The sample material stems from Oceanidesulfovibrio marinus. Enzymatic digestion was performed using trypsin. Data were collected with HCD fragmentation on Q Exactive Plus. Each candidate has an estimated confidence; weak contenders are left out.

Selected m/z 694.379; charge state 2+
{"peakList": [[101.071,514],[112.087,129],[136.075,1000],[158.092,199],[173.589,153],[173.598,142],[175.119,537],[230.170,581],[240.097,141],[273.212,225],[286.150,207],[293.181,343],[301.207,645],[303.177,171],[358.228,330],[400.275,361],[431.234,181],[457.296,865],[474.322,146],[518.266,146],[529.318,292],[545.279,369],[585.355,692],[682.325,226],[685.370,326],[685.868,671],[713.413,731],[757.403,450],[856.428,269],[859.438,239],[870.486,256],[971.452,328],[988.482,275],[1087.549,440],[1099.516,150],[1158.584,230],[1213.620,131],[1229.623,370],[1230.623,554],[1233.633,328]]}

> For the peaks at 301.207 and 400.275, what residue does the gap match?
A gap of 99.068 fits valine (V), residue mass 99.068.

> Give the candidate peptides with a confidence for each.
[TMT6plex]-AVENNISQAGR
Posterior probability: 99%
Alternatives: none close

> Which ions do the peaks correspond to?
- 175.119: y1
- 303.177: y3
- 431.234: y4
- 518.266: y5
- 859.438: y8
- 988.482: y9
- 1087.549: y10
- 301.207: b1
- 400.275: b2
- 529.318: b3
- 757.403: b5
- 870.486: b6
- 158.092: y1-NH3
- 286.150: y3-NH3
- 971.452: y9-NH3
- 273.212: a1
- 685.370: p-H2O^2+
- 685.868: p-NH3^2+
- 101.071: Q immonium
- 112.087: R-NH3 immonium
- 230.170: cleaved tag

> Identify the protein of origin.
Protein translocase subunit SecD (secD, A0A6P1ZJF9), residues 65 to 75.